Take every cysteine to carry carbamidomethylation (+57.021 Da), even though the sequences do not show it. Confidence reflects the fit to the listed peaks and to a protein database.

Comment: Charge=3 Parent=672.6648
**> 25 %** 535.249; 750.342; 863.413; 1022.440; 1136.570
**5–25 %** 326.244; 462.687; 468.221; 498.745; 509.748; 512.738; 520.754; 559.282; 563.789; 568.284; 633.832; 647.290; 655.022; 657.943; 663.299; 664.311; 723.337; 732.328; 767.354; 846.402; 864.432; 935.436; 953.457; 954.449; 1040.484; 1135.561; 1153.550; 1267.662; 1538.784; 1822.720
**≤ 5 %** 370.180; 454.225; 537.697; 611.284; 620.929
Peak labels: 535.25 is y5, 663.30 is y6, 750.34 is y7, 863.41 is y8, 767.35 is b7, 953.46 is b9, 1040.48 is b10, 520.75 is b10++, 1153.55 is b11, 633.83 is b12++, 1538.78 is b15, 732.33 is y7-H2O, 846.40 is y8-NH3, 935.44 is b9-H2O, 468.22 is b9-H2O++, 1135.56 is b11-H2O, 568.28 is b11-H2O++
Sequence: VMGDHNISVSIISQGSSER
ID confidence: 0.90
Theoretical neutral mass: 2014.9742 Da | Precursor mass error: -0.8 ppm | Share of listed intensity explained: 56% | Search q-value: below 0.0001

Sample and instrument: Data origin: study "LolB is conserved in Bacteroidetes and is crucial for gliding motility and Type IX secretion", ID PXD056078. Biological source: Flavobacterium johnsoniae. The protease used was trypsin. Instrument | timsTOF Pro.